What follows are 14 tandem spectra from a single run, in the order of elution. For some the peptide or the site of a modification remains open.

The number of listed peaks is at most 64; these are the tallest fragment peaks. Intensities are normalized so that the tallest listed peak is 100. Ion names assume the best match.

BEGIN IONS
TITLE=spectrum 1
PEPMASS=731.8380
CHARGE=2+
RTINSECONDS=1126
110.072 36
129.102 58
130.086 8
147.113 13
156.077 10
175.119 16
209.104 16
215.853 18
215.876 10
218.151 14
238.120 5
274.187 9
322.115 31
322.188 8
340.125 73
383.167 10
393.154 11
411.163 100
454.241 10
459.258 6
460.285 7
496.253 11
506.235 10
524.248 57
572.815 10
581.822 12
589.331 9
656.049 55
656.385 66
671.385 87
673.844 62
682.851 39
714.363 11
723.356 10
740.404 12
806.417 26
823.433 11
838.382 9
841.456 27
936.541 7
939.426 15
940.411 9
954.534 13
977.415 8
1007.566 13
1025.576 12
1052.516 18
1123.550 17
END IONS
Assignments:
147.113: y1
218.151: y2
460.285: y5
671.385: y8
838.382: y9
939.426: y10
1052.516: y11
1123.550: y12
340.125: b3
411.163: b4
524.248: b5
129.102: y1-H2O
130.086: y1-NH3
740.404: y9-H3PO4
841.456: y10-H3PO4
954.534: y11-H3PO4
1025.576: y12-H3PO4
581.822: y13-H3PO4++
322.115: b3-H2O
393.154: b4-H2O
506.235: b5-H2O
383.167: a4
496.253: a5
682.851: p-H3PO4++
209.104: int HA
322.188: int HAL
454.241: int PGGGGK
110.072: imm(H)
Likeliest peptide: SDHALTS(ph)PGGGGKAK, probability 0.99

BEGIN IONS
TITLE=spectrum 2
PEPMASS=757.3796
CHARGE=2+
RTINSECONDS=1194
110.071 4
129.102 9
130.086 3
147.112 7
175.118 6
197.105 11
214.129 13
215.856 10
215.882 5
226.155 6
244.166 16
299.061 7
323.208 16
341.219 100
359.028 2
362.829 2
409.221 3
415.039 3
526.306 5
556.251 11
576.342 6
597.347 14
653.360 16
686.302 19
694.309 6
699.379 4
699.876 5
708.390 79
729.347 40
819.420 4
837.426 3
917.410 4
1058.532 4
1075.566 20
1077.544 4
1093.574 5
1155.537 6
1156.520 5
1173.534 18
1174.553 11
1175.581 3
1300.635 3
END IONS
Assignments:
147.112: y1
244.166: y2
341.219: y3
653.360: y6
917.410: y8
1300.635: y12
214.129: b2
526.306: b5
597.347: b6
1173.534: b11
129.102: y1-H2O
130.086: y1-NH3
226.155: y2-H2O
323.208: y3-H2O
819.420: y8-H3PO4
197.105: b2-NH3
1075.566: b11-H3PO4
1155.537: b11-H2O
1156.520: b11-NH3
708.390: p-H3PO4++
Likeliest peptide: GRPSKAPS(ph)PSQPPK, probability 0.90

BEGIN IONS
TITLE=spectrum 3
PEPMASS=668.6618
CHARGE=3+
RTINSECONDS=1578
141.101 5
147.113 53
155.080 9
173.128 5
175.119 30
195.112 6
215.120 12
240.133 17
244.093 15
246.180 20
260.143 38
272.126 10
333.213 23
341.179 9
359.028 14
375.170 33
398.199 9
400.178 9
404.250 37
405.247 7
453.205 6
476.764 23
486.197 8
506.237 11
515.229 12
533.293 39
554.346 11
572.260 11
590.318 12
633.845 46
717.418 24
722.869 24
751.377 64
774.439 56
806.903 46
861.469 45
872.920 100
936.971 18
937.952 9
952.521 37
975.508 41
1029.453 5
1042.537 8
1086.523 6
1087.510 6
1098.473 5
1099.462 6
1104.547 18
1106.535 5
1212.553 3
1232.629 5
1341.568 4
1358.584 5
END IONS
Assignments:
147.113: y1
246.180: y2
333.213: y3
404.250: y4
717.418: y7
774.439: y8
861.469: y9
975.508: y10
1104.547: y11
1232.629: y12
722.869: y14++
751.377: y15++
872.920: y17++
936.971: y18++
260.143: b2
375.170: b3
1029.453: b9
515.229: b9++
572.260: b10++
1358.584: b13
1086.523: y11-H2O
1087.510: y11-NH3
806.903: y16-NH3++
486.197: b4-NH3
506.237: b9-H2O++
1212.553: b11-H2O
1341.568: b13-NH3
155.080: int GP
244.093: int DQ
341.179: int PDK
Likeliest peptide: MKDQGPDKENSGAVE(me)ASVK, probability 0.30

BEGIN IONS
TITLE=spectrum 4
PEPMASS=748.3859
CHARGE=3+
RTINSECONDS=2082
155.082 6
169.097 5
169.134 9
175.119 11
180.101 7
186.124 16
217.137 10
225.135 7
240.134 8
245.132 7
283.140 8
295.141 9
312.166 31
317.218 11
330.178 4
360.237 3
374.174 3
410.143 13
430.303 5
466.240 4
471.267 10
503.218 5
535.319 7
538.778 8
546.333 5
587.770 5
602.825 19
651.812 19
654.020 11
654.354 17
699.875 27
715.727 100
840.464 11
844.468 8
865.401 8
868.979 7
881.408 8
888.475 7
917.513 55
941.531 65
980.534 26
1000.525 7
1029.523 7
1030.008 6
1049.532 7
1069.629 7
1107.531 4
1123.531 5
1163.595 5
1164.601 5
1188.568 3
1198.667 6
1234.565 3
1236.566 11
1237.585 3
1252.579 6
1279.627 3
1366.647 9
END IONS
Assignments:
317.218: y3
430.303: y4
844.468: y8
941.531: y9
471.267: y9++
1069.629: y10
535.319: y10++
1198.667: y11
840.464: y16++
868.979: y17++
917.513: y18++
1029.523: y20++
186.124: b2
410.143: b4
587.770: b12++
651.812: b13++
980.534: y20-H3PO4++
169.097: b2-NH3
225.135: b3-H2O
312.166: b4-H3PO4
466.240: b6-H3PO4
538.778: b12-H3PO4++
602.825: b13-H3PO4++
715.727: p-H3PO4+++
155.082: int PG
283.140: int GPQ
Likeliest peptide: GKGS(ph)PGPQGAKEKPDGELLGIK, probability 0.85

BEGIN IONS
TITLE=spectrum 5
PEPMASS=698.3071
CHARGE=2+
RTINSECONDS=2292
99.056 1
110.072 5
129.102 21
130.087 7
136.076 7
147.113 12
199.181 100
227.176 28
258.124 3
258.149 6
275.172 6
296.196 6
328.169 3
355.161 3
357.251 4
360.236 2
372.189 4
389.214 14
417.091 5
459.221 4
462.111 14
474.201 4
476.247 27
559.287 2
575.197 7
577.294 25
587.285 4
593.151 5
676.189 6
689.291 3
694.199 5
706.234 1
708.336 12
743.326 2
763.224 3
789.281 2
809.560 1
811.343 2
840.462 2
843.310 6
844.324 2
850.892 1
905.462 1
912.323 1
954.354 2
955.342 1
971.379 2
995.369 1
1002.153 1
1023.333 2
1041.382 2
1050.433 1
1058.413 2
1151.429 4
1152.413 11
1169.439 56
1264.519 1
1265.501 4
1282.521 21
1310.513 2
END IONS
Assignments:
147.113: y1
275.172: y2
389.214: y3
476.247: y4
559.287: y5
1169.439: y10
1282.521: y11
227.176: b2
587.285: b5
129.102: y1-H2O
130.087: y1-NH3
372.189: y3-NH3
1151.429: y10-H2O
1152.413: y10-NH3
1264.519: y11-H2O
1265.501: y11-NH3
199.181: a2
474.201: int LCEQ
Likeliest peptide: ILCEQCM(ox)T(-h2o)SNQK, probability 0.65; or ILCE(-h2o)QCM(ox)TSNQK, probability 0.15
Same sequence; the site is what is uncertain.

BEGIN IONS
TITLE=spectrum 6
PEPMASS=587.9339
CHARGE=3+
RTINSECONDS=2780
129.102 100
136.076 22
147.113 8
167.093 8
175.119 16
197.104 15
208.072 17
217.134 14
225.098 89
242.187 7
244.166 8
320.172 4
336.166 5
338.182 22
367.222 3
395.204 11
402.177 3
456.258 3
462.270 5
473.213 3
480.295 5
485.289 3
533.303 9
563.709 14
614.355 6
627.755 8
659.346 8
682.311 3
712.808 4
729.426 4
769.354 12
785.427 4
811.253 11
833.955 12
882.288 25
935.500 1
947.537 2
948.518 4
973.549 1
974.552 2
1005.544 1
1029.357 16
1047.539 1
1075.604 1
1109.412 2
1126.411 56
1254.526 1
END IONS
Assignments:
175.119: y1
811.253: y7
882.288: y8
1029.357: y9
1126.411: y10
563.709: y10++
627.755: y11++
712.808: y13++
769.354: y14++
225.098: b2
338.182: b3
395.204: b4
367.222: b7++
320.172: b3-H2O
197.104: a2
242.187: int LK
Likeliest peptide: SHLGLKPFACDE(-h2o)CGM(ox)R, probability 0.45; or SHLGLKPFACD(-h2o)ECGM(ox)R, probability 0.45
Same sequence; the site is what is uncertain.

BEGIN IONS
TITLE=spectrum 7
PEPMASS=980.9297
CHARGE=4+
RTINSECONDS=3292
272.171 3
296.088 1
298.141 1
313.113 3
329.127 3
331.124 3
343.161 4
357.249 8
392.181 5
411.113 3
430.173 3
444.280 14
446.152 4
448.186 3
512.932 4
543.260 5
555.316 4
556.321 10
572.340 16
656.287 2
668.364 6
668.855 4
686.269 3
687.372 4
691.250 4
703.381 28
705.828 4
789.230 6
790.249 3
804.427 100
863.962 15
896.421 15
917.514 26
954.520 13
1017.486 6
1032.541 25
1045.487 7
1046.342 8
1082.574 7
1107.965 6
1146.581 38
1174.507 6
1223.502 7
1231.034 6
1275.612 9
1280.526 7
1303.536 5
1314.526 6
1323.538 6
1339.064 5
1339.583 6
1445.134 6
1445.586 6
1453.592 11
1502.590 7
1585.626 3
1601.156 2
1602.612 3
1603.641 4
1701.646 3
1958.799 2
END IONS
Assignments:
357.249: y3
444.280: y4
572.340: y5
703.381: y6
804.427: y7
917.514: y8
1032.541: y9
1146.581: y10
1275.612: y11
392.181: b3
789.230: b6
1701.646: b14
1107.965: b19++
1323.538: b23++
1502.590: b26++
555.316: y5-NH3
691.250: b6-H3PO4
1231.034: b22-H3PO4++
1314.526: b23-H2O++
1339.064: b24-H3PO4++
1453.592: b26-H3PO4++
1601.156: b28-NH3++
313.113: int ENS-H2O
331.124: int ENS
343.161: int ENV
446.152: int SEND
448.186: int TMQS
656.287: int PTDENV
Likeliest peptide: YVES(ph)DDEKPTDENVNEKAATENSENDITMQSLPK, probability 0.75; or YVESDDEKPT(ph)DENVNEKAATENSENDITMQSLPK, probability 0.05
Same sequence; the site is what is uncertain.

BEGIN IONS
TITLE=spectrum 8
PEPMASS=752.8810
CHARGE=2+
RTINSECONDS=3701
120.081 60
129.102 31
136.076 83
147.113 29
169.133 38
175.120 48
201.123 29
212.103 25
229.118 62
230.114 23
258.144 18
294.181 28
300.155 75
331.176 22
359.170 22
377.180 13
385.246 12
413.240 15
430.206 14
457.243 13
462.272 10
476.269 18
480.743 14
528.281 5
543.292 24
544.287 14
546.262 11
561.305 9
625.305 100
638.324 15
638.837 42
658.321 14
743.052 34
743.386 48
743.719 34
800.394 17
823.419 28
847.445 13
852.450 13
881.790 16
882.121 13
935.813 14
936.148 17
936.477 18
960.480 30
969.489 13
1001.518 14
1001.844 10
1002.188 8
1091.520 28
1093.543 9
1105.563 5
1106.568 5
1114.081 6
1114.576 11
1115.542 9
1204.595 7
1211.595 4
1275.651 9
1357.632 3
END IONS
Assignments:
147.113: y1
476.269: y4
823.419: y7
960.480: y8
480.743: y8++
1091.520: y9
546.262: y9++
1204.595: y10
1275.651: y11
638.324: y11++
229.118: b2
300.155: b3
413.240: b4
129.102: y1-H2O
258.144: y2-H2O
201.123: a2
385.246: a4
120.081: imm(F)
Likeliest peptide: VEAIMHAFESLEK with an M+1 precursor, probability 0.99

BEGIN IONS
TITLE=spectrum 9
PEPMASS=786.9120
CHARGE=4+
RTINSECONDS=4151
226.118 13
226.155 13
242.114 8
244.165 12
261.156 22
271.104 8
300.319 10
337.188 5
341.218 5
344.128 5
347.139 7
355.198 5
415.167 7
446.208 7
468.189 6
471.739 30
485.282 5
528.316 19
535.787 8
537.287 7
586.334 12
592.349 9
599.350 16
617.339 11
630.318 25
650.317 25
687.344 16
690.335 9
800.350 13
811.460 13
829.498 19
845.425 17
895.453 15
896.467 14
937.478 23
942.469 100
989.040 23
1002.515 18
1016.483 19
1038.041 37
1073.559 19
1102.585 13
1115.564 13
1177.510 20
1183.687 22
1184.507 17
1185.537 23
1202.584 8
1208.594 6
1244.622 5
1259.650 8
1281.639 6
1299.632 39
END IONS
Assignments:
261.156: y2
528.316: y5
599.350: y6
845.425: y8
942.469: y9
471.739: y9++
535.787: y10++
895.453: b17++
1002.515: b19++
1038.041: b20++
811.460: y16-NH3++
271.104: b3-H3PO4
989.040: b20-H3PO4++
226.155: int PK
337.188: int PKE-H2O
344.128: int PMD
355.198: int PKE
415.167: int PMDA
Likeliest peptide: SNS(ph)PKEFLAGAARPGLLTLAKPMDAPAVNK, probability 0.70; or S(ph)NSPKEFLAGAARPGLLTLAKPMDAPAVNK, probability 0.15
Same sequence; the site is what is uncertain.

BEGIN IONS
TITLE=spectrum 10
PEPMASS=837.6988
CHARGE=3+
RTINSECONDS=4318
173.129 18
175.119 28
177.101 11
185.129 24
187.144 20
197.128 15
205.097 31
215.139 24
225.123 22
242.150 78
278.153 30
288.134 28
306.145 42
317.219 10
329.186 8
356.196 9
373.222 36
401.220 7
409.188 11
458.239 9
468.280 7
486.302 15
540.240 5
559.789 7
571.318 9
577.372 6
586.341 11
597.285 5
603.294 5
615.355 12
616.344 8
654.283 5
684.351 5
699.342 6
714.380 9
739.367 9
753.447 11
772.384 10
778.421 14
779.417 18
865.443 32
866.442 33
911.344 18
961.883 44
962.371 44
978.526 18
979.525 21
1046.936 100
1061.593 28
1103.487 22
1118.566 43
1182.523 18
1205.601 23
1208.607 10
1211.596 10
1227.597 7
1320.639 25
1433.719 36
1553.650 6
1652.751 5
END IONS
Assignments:
278.153: y2
409.188: y3
961.883: y16++
1046.936: y18++
1103.487: y19++
1182.523: y21++
205.097: b2
306.145: b3
699.342: b13++
288.134: b3-H2O
401.220: b4-H2O
458.239: b5-H2O
571.318: b6-H2O
177.101: a2
Likeliest peptide: FGTLGLTVT(-h2o)YCCRGEEENM(ox)MMK, probability 0.10; or FGTLGLTVTYCCRGE(-h2o)EENM(ox)MMK, probability 0.10; or FGTLGLTVTYCCRGEE(-h2o)ENM(ox)MMK, probability 0.05; or FGTLGLTVTYCCRGEEE(-h2o)NM(ox)MMK, probability 0.05
Same sequence; the site is what is uncertain.

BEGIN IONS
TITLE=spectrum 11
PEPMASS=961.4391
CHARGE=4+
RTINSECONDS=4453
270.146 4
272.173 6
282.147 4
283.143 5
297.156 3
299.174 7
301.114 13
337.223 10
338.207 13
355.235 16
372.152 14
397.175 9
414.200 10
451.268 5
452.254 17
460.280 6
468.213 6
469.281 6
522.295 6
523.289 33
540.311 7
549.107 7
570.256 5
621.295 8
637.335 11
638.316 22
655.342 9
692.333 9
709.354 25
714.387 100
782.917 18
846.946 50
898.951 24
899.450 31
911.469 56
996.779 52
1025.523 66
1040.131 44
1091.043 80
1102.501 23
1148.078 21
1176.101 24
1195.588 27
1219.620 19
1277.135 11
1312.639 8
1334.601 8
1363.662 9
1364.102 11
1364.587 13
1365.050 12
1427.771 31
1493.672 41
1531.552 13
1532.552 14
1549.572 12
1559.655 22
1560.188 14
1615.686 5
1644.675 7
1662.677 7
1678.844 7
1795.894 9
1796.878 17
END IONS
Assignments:
460.280: y4
1427.771: y13
714.387: y13++
782.917: y14++
846.946: y16++
911.469: y17++
1025.523: y19++
1091.043: y20++
1176.101: y22++
1219.620: y23++
1277.135: y24++
355.235: b3
469.281: b4
540.311: b5
655.342: b6
1549.572: b16
1662.677: b17
337.223: b3-H2O
338.207: b3-NH3
451.268: b4-H2O
452.254: b4-NH3
523.289: b5-NH3
637.335: b6-H2O
638.316: b6-NH3
709.354: b7-NH3
1531.552: b16-H2O
1532.552: b16-NH3
299.174: int LNA
301.114: int NAD
372.152: int NADA
414.200: int LNAD
Likeliest peptide: QILNADAM(ox)GCCGD(-h2o)DSGLMEVEGAHPPRTMSLNAAELK, probability 0.30; or QILNADAM(ox)GCCGDD(-h2o)SGLMEVEGAHPPRTMSLNAAELK, probability 0.05
Same sequence; the site is what is uncertain.

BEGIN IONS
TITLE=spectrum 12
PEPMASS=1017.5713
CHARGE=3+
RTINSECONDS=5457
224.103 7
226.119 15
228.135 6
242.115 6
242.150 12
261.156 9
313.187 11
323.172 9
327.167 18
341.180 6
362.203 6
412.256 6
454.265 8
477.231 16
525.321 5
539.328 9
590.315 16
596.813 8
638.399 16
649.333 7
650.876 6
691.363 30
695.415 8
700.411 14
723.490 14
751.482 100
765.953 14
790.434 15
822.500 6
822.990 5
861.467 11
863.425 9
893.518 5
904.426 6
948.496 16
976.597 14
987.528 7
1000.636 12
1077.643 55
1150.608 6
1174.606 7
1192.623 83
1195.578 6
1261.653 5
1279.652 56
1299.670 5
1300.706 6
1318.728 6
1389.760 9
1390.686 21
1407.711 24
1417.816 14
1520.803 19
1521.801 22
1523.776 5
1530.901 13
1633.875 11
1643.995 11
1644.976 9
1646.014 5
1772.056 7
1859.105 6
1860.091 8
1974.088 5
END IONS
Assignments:
362.203: y3
477.231: y4
590.315: y5
691.363: y6
790.434: y7
861.467: y8
948.496: y9
1192.623: y11
596.813: y11++
1279.652: y12
1407.711: y13
1520.803: y14
1633.875: y15
987.528: y19++
1150.608: y22++
525.321: b5
638.399: b6
751.482: b7
976.597: b9
1077.643: b10
539.328: b10++
1318.728: b13
1417.816: b14
1530.901: b15
765.953: b15++
1643.995: b16
822.500: b16++
1772.056: b17
1859.105: b18
1174.606: y11-H2O
1261.653: y12-H2O
1390.686: y13-NH3
650.876: b13-H2O++
700.411: b14-H2O++
723.490: a7
224.103: int PGS-H2O
226.119: int PQ
242.115: int PGS
242.150: int LQ
327.167: int PQT
341.180: int PGSV
454.265: int PGSVL
1521.801: y14 13C
Likeliest peptide: RLPSALLPQTPGSVLLQSPFSAVTLDQSK, probability 0.99

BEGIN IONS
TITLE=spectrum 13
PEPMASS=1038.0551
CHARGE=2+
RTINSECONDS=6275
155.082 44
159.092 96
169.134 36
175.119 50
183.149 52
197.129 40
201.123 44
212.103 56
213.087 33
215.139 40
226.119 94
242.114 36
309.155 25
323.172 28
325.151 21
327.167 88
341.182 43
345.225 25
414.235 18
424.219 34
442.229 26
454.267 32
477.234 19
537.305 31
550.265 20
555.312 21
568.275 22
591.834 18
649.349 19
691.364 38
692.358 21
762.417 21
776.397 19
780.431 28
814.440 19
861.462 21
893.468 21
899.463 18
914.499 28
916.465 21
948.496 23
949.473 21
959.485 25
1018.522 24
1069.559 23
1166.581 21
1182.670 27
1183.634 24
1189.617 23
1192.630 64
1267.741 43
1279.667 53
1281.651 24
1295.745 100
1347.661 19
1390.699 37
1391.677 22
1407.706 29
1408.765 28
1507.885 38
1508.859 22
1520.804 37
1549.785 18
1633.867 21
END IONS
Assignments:
477.234: y4
691.364: y6
861.462: y8
948.496: y9
1192.630: y11
1279.667: y12
1407.706: y13
1520.804: y14
1633.867: y15
442.229: b5
555.312: b6
1390.699: y13-NH3
325.151: b4-H2O
424.219: b5-H2O
537.305: b6-H2O
414.235: a5
242.114: int PGS
341.182: int PGSV
454.267: int PGSVL
Likeliest peptide: TPGSVLLQSPFSAVTLDQSK, probability 0.90

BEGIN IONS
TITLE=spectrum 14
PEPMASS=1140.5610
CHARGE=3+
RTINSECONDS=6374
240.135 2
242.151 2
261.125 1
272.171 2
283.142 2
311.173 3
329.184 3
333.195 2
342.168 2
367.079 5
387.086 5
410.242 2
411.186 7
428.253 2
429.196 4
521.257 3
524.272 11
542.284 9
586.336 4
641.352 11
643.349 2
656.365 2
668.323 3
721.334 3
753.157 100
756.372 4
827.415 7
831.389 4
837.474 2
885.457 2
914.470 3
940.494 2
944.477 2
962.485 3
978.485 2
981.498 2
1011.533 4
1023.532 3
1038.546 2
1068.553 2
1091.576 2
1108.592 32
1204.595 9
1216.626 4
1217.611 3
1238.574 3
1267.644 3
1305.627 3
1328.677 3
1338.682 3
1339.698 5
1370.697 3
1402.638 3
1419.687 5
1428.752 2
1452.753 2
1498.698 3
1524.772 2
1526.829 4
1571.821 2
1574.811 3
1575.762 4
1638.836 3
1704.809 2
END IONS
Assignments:
333.195: y2
521.257: y4
668.323: y5
831.389: y6
944.477: y7
1204.595: y9
1419.687: y11
1575.762: y13
1704.809: y14
329.184: b3
428.253: b4
656.365: b6
311.173: b3-H2O
410.242: b4-H2O
837.474: b8-NH3
Likeliest peptide: LNTVLDVVEEECGISIEGVNTPYLYFGMWK with an M+1 precursor, probability 0.90

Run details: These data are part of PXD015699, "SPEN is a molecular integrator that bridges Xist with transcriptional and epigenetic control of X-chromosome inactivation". Taxonomy: Mus musculus. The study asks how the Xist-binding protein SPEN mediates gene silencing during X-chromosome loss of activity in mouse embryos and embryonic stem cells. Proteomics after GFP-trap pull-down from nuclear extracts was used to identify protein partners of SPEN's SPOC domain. The sample: material: nuclear extract; extract: GFP-trap immunoprecipitate. Digestion enzyme: trypsin. Mass spectrometer Q Exactive HF-X, fragmentation HCD.